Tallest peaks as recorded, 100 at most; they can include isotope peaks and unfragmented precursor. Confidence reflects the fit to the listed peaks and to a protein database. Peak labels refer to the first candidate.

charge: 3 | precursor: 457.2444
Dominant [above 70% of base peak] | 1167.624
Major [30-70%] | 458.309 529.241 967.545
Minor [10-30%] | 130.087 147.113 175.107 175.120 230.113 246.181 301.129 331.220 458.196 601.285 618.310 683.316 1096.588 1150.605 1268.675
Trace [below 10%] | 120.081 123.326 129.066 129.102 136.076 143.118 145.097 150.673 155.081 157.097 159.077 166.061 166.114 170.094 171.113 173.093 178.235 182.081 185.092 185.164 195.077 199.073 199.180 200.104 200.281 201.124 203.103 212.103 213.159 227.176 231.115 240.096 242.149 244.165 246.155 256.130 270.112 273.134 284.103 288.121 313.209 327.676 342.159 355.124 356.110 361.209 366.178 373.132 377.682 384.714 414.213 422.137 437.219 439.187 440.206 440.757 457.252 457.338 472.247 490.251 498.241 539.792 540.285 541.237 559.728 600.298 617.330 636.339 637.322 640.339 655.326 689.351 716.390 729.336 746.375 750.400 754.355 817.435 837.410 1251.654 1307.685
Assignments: 1167.624 y10, 967.545 y8, 1096.588 y9, 1268.675 y11, 1150.605 y10-NH3, 331.220 y2, 175.107 a2, 175.120 y1, 185.092 b2-H2O, 637.322 y5-NH3, 203.103 b2, 1251.654 y11-NH3, 716.390 b7, 173.093 internal TA, 540.285 y9-NH3(2+), 155.081 internal TA-H2O, 145.097 internal TA-CO, 166.114 y2(2+), 288.121 internal AES, 539.792 y9-H2O(2+), 750.400 y6-NH3, 440.757 y7(2+), 256.130 b3-H2O, 636.339 y5-H2O, 313.209 y2-H2O, 327.676 y5(2+), 201.124 internal SI, 199.180 internal IL-CO, 227.176 internal IL
Peptide: TTAESILHADRR - confident
PTMs: none | Molecular formula: C56H96N20O20 | Theoretical neutral mass: 1368.7110 Da | Mass error: +0.3 ppm | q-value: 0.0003 | Precursor neutral mass: 1368.711 Da | Order taken from the database: H8-D10

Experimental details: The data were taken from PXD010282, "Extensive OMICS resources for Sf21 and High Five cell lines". The study's record names Spodoptera frugiperda and Trichoplusia ni. Sample conditions: strain: High Five; material: cells; extract: tryptic peptides, high pH reversed-phase prefractionated; method: MaxQuant Andromeda peak list, HCD FTMS. The proteins were cleaved with trypsin. Fragments with a clear isotope pattern were recalculated as singly charged ions.